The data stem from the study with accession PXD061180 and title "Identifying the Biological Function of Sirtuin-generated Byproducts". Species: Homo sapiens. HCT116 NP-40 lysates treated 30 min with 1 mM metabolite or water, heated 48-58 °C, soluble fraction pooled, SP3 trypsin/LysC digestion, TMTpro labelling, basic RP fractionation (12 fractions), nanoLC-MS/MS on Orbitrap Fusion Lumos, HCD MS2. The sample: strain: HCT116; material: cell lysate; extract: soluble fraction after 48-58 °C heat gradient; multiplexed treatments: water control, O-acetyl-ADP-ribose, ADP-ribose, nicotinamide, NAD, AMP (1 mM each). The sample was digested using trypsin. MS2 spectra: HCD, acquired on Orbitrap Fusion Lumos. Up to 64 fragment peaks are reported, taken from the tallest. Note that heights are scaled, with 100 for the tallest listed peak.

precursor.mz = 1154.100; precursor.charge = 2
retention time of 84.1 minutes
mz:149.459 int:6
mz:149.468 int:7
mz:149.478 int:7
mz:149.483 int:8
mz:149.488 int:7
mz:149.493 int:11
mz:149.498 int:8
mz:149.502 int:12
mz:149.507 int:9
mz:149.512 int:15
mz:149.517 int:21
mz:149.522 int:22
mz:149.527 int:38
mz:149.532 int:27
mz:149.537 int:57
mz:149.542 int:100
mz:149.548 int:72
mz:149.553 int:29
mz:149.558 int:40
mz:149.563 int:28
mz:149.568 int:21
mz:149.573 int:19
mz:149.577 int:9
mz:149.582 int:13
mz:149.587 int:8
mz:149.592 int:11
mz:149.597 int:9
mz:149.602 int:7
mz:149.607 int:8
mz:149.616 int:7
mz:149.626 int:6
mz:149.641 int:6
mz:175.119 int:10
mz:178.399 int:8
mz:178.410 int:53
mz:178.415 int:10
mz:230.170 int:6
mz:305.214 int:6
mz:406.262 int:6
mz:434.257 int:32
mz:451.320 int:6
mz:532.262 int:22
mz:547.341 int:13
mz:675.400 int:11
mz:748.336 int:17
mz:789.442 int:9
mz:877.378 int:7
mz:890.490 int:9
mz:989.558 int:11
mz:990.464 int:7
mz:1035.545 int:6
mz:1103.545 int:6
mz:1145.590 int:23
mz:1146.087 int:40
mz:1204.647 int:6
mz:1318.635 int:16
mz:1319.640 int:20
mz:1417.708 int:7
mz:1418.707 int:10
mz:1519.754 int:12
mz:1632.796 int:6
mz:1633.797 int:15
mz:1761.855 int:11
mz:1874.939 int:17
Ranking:
1. [TMTpro]-ELQNTVSQLLESEGWNR: very high, 99%
Modified residues: a TMTpro tag on the N-terminus; Monoisotopic mass: 2306.1827 Da; Order taken from the database: S7-Q8, S12-E13, G14-N16
Peak labels: 175.119 y1, 305.214 whole tag, 406.262 a1, 434.257 b1, 532.262 y4, 547.341 b2, 675.400 b3, 748.336 y6, 789.442 b4, 877.378 y7, 890.490 b5, 989.558 b6, 990.464 y8, 1103.545 y9, 1145.590 prec-NH3++, 1146.087 prec-NH3++ isotope, 1204.647 b8, 1318.635 y11, 1319.640 y11 isotope, 1417.708 y12, 1418.707 y12 isotope, 1632.796 y14